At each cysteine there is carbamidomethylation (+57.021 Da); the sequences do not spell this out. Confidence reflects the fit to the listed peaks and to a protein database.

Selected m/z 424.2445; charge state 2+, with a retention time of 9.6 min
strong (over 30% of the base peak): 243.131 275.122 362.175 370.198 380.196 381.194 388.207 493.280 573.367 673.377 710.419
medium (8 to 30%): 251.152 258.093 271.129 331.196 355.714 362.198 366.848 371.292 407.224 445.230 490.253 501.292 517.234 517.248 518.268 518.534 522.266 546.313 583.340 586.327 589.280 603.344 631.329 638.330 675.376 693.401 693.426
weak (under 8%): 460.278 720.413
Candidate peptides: {"HHLELAK": "98%"}
Modifications: none
Molecular formula: C38H62N12O10
Cleavages seen: 4 of 6
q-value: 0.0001
Organism: Brucella abortus
Observed mass: 846.474 Da
Order taken from the database: L5-K7
Assigned peaks:
ion	m/z
b2	275.122
y6²⁺	355.714
b3-H2O	370.198
b3	388.207
y4	460.278
internal-HLEL	493.280
b4	517.248
y5	573.367
y6-NH3	693.401
y6	710.419

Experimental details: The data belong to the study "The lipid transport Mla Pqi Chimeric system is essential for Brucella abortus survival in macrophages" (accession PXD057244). The material is from Brucella abortus. Experimental condition: material: cell lysate; extract: Strep-tag affinity pull-down of MpcA (MagStrep XT beads). The protein sample was treated with trypsin for digestion. Instrument of acquisition: timsTOF Pro.